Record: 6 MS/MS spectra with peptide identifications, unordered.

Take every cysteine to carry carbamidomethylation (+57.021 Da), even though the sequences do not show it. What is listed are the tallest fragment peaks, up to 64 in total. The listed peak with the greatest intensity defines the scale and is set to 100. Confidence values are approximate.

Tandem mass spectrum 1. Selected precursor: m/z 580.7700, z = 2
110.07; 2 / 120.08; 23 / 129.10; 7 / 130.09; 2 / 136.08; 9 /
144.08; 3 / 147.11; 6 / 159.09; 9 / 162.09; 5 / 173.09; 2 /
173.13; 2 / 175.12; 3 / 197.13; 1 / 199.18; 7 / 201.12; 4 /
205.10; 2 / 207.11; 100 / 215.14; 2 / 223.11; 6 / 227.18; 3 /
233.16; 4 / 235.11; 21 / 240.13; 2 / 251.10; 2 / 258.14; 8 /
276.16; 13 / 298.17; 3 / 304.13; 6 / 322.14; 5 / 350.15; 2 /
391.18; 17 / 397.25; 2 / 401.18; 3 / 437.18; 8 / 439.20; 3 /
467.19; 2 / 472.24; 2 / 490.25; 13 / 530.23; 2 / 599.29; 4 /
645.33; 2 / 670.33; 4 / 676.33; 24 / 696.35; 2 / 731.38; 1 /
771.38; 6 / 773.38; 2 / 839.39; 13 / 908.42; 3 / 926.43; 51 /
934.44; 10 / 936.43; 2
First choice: SFSYWVDEK
How sure: very strong, 99%
Explained peaks:
ion	m/z
y1	147.11
y2	276.16
y3	391.18
y4	490.25
y5	676.33
y6	839.39
y7	926.43
b2	235.11
b3	322.14
y1-18	129.10
y1-17	130.09
y2-18	258.14
y4-18	472.24
y7-18	908.42
b3-18	304.13
b4-18	467.19
a2	207.11
int(SY-28)	223.11
int(SY)	251.10
int(YW)	350.15
int(WVD)	401.18
int(SYW)	437.18
int(WVDE)	530.23
F immonium	120.08
Y immonium	136.08
W immonium	159.09

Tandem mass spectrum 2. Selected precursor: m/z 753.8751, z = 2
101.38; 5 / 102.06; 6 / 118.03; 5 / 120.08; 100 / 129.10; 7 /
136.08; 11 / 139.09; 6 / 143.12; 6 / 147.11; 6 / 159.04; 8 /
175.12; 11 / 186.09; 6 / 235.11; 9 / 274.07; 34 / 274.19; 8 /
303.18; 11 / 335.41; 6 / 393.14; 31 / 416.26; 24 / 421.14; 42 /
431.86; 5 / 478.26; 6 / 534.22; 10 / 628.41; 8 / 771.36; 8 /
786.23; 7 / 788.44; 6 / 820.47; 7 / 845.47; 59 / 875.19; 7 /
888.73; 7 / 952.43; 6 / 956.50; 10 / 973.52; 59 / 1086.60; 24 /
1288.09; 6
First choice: (+43.01)-DDFIQGCIVLQR
How sure: very strong, 99%
Explained peaks:
ion	m/z
y1	175.12
y2	303.18
y3	416.26
y5	628.41
y6	788.44
y7	845.47
y8	973.52
y9	1086.60
b1	159.04
b2	274.07
b3	421.14
b4	534.22
y8-17	956.50
a3	393.14
int(QG)	186.09
F immonium	120.08

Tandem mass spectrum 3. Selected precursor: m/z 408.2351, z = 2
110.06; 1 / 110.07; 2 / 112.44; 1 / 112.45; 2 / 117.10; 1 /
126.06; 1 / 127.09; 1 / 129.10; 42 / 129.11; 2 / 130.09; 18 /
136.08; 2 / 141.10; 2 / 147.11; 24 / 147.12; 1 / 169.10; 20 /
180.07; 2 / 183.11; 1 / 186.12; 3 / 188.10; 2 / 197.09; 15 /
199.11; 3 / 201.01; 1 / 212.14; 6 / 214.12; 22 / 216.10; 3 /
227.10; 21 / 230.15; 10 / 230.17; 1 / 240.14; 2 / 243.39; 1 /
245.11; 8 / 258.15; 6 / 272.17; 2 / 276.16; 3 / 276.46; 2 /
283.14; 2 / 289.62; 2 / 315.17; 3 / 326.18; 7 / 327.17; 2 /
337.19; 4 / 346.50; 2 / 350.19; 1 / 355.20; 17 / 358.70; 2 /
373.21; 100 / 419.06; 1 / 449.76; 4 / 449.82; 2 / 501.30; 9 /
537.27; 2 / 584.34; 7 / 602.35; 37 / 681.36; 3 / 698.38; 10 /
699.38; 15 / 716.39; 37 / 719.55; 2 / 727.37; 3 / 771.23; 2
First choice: VNTKPEK
How sure: very strong, 99%
Explained peaks:
ion	m/z
y1	147.11
y2	276.16
y3	373.21
y4	501.30
y5	602.35
y6	716.39
y6^2	358.70
b2	214.12
b3	315.17
y1-18	129.10
y1-17	130.09
y2-18	258.15
y3-18	355.20
y5-18	584.34
y6-18	698.38
y6-17	699.38
y6-17^2	350.19
b2-17	197.09
a2	186.12
int(NT-28)	188.10
int(PE-28)	199.11
int(TK-18)	212.14
int(NT)	216.10
int(PE)	227.10
int(TK)	230.15

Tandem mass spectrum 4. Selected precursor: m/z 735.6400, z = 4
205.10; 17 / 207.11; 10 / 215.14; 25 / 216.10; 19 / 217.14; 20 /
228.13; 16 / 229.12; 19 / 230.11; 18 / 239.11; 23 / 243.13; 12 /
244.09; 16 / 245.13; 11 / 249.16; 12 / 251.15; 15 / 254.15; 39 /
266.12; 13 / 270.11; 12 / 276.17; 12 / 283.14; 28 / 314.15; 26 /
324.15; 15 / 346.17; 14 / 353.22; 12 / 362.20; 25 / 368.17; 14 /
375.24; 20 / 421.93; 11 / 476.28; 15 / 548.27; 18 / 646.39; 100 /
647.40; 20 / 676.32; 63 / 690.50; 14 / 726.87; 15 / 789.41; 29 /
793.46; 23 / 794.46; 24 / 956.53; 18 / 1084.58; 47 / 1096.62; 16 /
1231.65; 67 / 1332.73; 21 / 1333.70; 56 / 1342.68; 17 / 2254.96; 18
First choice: (+42.01)-NLLKVKDAGGSMTIHTFGAYFGLTVTR
How sure: strong, 90%
Explained peaks:
ion	m/z
y2	276.17
y3	375.24
y4	476.28
y6	646.39
y7	793.46
y8	956.53
y10	1084.58
y11	1231.65
y13-17^2	726.87
int(DAG)	244.09

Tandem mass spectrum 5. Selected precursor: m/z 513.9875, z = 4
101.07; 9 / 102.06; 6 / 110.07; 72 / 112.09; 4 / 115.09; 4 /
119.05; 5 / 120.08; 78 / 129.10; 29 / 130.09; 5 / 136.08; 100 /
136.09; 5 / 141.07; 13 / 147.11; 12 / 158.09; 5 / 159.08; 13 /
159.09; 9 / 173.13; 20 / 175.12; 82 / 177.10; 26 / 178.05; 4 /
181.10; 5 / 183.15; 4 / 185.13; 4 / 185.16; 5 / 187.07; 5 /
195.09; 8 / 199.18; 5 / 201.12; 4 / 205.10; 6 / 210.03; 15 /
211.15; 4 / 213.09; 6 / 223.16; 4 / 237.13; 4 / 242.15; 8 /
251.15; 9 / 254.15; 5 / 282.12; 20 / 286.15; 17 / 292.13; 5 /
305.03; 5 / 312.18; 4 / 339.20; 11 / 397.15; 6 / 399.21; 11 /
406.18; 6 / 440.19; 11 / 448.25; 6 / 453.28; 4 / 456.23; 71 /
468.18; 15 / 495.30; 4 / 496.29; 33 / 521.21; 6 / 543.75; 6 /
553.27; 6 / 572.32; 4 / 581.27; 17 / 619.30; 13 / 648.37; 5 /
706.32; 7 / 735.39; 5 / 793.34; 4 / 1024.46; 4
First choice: ADSGHLPDVHGFNSYGSHR
How sure: very strong, 99%
Explained peaks:
ion	m/z
y1	175.12
y2	312.18
y3	399.21
y4	456.23
y5	619.30
y6	706.32
y9	1024.46
b2	187.07
b5	468.18
b6	581.27
b8	793.34
b11^2	543.75
y1-17	158.09
a2	159.08
a5	440.19
a6	553.27
int(GF-28)	177.10
int(LP-28)	183.15
int(GH)	195.09
int(GF)	205.10
int(LP)	211.15
int(PD)	213.09
int(HL-28)	223.16
int(VH)	237.13
int(HL)	251.15
int(SGH)	282.12
int(DSGH)	397.15
H immonium	110.07
R-17 immonium	112.09
F immonium	120.08
Y immonium	136.08

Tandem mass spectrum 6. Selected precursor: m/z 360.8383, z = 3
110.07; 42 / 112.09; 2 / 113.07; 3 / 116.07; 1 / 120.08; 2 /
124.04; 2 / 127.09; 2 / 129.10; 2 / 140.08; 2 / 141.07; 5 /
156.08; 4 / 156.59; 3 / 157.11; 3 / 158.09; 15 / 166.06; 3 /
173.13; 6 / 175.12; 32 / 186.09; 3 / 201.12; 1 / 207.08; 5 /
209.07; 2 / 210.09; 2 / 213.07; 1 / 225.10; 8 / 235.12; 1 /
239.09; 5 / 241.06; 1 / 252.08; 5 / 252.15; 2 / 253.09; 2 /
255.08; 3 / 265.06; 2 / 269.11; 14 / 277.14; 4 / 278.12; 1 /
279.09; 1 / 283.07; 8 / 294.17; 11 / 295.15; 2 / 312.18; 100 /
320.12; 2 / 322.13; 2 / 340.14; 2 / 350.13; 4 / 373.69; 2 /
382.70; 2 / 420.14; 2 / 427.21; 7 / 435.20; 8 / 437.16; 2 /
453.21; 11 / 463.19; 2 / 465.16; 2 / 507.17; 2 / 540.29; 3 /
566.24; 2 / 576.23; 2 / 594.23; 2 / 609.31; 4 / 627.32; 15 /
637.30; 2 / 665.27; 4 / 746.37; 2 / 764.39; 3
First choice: NAMHSLDHR
How sure: very strong, 99%
Explained peaks:
ion	m/z
y1	175.12
y2	312.18
y2^2	156.59
y3	427.21
y4	540.29
y5	627.32
y6	764.39
y6^2	382.70
b2	186.09
y1-18	157.11
y2-18	294.17
y2-17	295.15
y5-18	609.31
y6-18	746.37
y6-18^2	373.69
b4-17	437.16
a2	158.09
int(SL-28)	173.13
int(SL)	201.12
int(HS)	225.10
int(DH)	253.09
int(MH)	269.11
int(AMH)	340.14
int(HSLD)	453.21
H immonium	110.07
R-17 immonium	112.09

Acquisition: Organism of origin: Homo sapiens. Fragmentation type: HCD.